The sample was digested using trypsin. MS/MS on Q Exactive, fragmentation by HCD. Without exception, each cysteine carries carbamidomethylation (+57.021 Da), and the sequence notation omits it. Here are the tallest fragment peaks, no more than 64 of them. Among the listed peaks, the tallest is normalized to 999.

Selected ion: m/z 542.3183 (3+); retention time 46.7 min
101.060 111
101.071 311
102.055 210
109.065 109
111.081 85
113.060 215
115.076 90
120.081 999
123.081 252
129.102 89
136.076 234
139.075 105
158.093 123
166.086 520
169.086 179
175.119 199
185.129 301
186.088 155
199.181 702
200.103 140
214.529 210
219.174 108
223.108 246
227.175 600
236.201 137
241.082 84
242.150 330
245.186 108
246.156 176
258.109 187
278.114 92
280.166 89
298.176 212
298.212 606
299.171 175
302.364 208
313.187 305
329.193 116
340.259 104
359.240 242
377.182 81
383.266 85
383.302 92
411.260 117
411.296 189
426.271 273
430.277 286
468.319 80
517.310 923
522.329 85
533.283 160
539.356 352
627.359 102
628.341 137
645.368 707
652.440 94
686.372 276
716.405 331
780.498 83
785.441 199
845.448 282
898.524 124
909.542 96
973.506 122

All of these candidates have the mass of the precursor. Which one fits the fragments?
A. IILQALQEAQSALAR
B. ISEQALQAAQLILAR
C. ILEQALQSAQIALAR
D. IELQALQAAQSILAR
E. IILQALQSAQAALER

A

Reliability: high
Fragment matches:
| m/z | ion |
|---|---|
| 101.071 | imm. Q |
| 102.055 | imm. E |
| 158.093 | y1-NH3 |
| 175.119 | y1 |
| 199.181 | a2 |
| 227.175 | b2 |
| 246.156 | y2 |
| 313.187 | int(LQA) |
| 340.259 | b3 |
| 359.240 | y3 |
| 426.271 | int(ILQA) |
| 430.277 | y4 |
| 468.319 | b4 |
| 517.310 | y5 |
| 522.329 | b5-NH3 |
| 539.356 | b5 |
| 627.359 | y6-H2O |
| 628.341 | y6-NH3 |
| 645.368 | y6 |
| 652.440 | b6 |
| 716.405 | y7 |
| 780.498 | b7 |
| 845.448 | y8 |
| 909.542 | b8 |
| 973.506 | y9 |